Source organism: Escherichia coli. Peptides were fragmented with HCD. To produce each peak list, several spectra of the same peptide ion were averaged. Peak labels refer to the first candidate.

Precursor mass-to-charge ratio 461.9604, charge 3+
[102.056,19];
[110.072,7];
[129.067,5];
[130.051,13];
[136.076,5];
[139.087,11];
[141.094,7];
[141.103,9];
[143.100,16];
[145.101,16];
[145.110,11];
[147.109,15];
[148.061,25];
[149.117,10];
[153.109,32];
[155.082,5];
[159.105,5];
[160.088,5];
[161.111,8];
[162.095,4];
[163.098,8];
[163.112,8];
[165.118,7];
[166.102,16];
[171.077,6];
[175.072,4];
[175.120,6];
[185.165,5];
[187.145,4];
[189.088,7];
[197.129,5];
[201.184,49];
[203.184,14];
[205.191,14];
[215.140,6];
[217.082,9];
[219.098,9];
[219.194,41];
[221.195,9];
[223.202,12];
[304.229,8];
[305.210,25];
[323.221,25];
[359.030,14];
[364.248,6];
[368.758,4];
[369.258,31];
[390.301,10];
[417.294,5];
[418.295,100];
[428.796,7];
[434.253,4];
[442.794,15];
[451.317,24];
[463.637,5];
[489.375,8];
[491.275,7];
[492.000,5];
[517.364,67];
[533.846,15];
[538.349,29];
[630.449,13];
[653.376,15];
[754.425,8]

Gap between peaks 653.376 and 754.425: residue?
Gap: 101.049 | Match: threonine (T) | Residue mass: 101.048

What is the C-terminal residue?
The residue is lysine (K).

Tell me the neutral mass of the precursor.
1382.859 Da, where the mass equals 3 times (m/z − 1.00728).

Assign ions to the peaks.
305.210 = whole tag, 390.301 = a1, 418.295 = b1, 434.253 = y5²⁺, 451.317 = y1, 517.364 = b2, 538.349 = y2, 630.449 = b3, 653.376 = y3, 754.425 = y4

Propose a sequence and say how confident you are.
[iTRAQ8plex]-LVLTDSK[iTRAQ8plex] [almost certain]

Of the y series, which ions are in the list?
y1, y2, y3, y4 and y5.